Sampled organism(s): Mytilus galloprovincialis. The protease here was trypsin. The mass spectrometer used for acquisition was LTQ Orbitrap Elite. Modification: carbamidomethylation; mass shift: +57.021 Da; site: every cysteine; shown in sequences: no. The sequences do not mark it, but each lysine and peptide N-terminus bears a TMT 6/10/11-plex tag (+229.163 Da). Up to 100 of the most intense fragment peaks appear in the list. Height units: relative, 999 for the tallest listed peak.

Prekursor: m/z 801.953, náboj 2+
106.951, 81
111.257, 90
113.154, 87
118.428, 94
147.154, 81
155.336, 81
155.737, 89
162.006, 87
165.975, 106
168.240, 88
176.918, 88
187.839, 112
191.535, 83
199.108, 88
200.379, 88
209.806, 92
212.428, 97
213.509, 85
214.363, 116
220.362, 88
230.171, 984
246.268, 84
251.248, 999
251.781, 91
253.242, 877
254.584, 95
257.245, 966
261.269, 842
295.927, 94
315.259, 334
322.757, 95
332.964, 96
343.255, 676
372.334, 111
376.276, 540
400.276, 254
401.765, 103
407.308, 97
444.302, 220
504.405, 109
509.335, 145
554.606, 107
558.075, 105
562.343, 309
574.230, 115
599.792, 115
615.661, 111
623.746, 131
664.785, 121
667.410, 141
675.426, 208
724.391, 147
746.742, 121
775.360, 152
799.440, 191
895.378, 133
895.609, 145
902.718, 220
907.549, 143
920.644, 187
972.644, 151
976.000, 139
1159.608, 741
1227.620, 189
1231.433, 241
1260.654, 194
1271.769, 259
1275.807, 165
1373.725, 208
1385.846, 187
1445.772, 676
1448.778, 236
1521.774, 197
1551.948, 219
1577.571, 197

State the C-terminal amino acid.
That is lysine (K).

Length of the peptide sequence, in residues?
The peptide is 10 residues long.

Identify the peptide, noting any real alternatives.
LTPEEEIADK
Confidence in the match: confident, 98%
Alternatives: none close

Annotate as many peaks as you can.
cleaved tag = 230.171 | a1 = 315.259 | b1 = 343.255 | y1 = 376.276 | b2 = 444.302 | y3 = 562.343 | y4 = 675.426 | b5 = 799.440 | y8 = 1159.608 | y9 = 1260.654

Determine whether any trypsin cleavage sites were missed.
No site was missed.

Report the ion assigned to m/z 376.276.
m/z 376.276 is labelled y1, which refers to the last residue (K), charge 1+.

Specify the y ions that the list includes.
y1, y3, y4, y8 and y9.